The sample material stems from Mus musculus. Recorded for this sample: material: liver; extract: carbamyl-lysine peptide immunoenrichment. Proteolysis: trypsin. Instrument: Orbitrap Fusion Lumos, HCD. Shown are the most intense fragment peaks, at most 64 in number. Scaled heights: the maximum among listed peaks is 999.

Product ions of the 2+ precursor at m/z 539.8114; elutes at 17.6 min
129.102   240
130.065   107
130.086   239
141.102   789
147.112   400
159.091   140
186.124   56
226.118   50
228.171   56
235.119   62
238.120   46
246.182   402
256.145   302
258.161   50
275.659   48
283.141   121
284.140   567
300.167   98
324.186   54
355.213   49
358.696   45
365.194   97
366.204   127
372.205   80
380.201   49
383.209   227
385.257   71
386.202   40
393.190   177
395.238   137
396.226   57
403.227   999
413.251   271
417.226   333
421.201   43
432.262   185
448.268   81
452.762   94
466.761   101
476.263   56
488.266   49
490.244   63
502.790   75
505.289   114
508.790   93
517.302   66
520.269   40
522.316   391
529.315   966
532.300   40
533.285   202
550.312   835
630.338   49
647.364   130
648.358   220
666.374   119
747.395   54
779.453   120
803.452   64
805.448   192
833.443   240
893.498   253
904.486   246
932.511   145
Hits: {"K[Carbamidomethyl]NIHPWVK": 0.55, "[Carbamidomethyl]-KNIHPWVK": 0.35}
The fragments leave the site open.
Taxon: Mus musculus
Measured neutral mass: 1077.608 Da
What each peak is, taking the likeliest candidate:
529.315  y4
550.312  b4
284.140  internal PW
246.182  y2
147.112  y1
522.316  a4
417.226  b6²⁺
256.145  internal PW-CO
413.251  b3
893.498  y7
129.102  y1-H2O
833.443  b6
130.086  y1-NH3
383.209  internal PWV
533.285  b4-NH3
805.448  a6
432.262  y3
932.511  b7
159.091  imm(W)
395.238  b3-H2O
647.364  b5
283.141  b2-NH3
779.453  y6
666.374  y5
466.761  b7²⁺
300.167  b2
365.194  internal NIH
385.257  a3
235.119  internal HP
396.226  b3-NH3
228.171  y2-H2O
324.186  b5²⁺
630.338  b5-NH3
275.659  b4²⁺
421.201  internal HPW
532.300  b4-H2O
520.269  internal HPWV